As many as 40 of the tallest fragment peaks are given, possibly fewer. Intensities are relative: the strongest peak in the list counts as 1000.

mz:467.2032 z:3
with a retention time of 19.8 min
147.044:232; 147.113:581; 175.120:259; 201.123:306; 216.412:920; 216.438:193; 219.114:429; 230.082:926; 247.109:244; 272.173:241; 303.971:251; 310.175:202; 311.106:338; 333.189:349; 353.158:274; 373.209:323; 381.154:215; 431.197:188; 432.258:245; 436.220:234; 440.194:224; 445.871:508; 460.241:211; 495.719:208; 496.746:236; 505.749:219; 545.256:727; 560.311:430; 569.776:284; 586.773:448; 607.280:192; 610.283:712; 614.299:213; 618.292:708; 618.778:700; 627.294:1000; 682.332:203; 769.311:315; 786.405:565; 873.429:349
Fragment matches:
- y9++, 545.256
- y5+, 610.283
- y10++, 618.778
- y1+, 147.113
- prec-CH4SO+++, 445.871
- y10-CH4SO++, 586.773
- b2+, 311.106
- b2-CH4SO+, 247.109
- int ENH, 381.154
- y8++, 495.719
- y2+, 310.175
- y7++, 431.197
Best hit: YM[+15.9949]VENHGENYK
Confidence: high, 99%
PTMs: oxidation on M2; Chemical formula: C60H86N16O21S; Error: +0.3 ppm; Intensity explained: 33%; Backbone bonds with an ion: 7 of 10; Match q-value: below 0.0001; Protein's organism: Bos taurus; Observed mass: 1398.588 Da

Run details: Source species: Bos taurus. Recorded for this sample: material: testes parenchyma. Proteins were digested with trypsin. Instrument: Q Exactive; fragmentation: HCD.